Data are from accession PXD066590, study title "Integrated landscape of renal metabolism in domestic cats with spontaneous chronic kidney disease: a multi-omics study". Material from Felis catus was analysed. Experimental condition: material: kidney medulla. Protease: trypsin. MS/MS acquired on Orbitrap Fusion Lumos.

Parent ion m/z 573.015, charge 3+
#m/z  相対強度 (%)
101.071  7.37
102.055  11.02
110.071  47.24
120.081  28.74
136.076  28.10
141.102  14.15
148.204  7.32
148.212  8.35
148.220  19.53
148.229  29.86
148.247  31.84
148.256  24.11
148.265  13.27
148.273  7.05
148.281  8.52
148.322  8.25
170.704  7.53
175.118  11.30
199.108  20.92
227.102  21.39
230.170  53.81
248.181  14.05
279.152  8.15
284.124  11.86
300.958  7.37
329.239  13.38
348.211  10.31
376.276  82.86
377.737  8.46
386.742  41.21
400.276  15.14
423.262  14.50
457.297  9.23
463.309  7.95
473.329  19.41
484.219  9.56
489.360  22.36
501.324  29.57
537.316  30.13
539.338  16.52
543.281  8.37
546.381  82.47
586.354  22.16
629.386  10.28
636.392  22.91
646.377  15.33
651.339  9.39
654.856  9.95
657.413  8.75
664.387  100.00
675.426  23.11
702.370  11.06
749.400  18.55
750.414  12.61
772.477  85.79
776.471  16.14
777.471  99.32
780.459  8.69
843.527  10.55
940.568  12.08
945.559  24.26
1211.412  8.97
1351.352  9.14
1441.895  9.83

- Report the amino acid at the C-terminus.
  The residue is lysine (K).

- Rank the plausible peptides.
  [TMT6plex]-VATYLPAPEGLK[TMT6plex]
How sure: confident

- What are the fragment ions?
  664.39: b4 | 777.47: b5 | 772.48: y5 | 376.28: y1 | 546.38: y3 | 230.17: cleaved tag | 386.74: y5 2+ | 501.32: b3 | 136.08: imm. Y | 945.56: b7 | 675.43: y4 | 636.39: a4 | 489.36: y2 | 227.10: internal PE | 199.11: internal PE-CO | 473.33: a3 | 646.38: b4-H2O | 400.28: b2 | 329.24: b1 | 940.57: y7 | 284.12: internal PEG | 102.06: imm. E | 657.41: y4-H2O | 377.74: y5-H2O 2+

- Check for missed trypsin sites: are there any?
  Zero missed sites.

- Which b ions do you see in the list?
  b1, b2, b3, b4, b5 and b7.